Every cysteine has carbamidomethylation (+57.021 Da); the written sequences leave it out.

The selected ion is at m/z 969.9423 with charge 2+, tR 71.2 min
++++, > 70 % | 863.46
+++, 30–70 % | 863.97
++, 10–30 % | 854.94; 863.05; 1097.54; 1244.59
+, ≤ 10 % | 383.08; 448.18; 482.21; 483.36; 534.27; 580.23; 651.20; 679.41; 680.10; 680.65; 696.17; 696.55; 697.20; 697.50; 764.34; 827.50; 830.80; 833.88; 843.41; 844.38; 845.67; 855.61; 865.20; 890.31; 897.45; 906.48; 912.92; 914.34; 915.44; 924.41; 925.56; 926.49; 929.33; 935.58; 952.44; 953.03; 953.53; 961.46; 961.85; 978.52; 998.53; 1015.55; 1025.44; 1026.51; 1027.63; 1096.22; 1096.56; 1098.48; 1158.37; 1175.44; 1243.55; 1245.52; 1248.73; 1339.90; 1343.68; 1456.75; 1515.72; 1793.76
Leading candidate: DVPNGNVFATCSNDTTVK - 0.99
Elemental formula: C80H127N23O31S
Calculated mass: 1937.8789 Da
Explained intensity: 21%
From protein: Coronin (AB1Y20_001373, A0AB34KBU8)
Stretches of unproven order: D1-V2, P3-V7, S12-K18
Peaks accounted for:
m/z 580.23: b6-NH3
m/z 679.41: b7-NH3
m/z 696.17: b7
m/z 764.34: y7
m/z 843.41: b8
m/z 863.05: y16++
m/z 924.41: y8
m/z 1015.55: b10
m/z 1025.44: y9
m/z 1096.56: y10
m/z 1175.44: b11
m/z 1243.55: y11
m/z 1244.59: b12-H2O

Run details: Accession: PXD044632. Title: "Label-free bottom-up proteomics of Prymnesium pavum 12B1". Organism: Prymnesium parvum. Conditions of this sample: strain: 12B1; material: lyophilized cell pellet; extract: tryptic peptides (urea/SDS lysate). Proteolysis was carried out with trypsin. The peptide ions were fragmented by CID; the mass spectrometer was Orbitrap Fusion. Fragment tolerance: 0.5 m/z.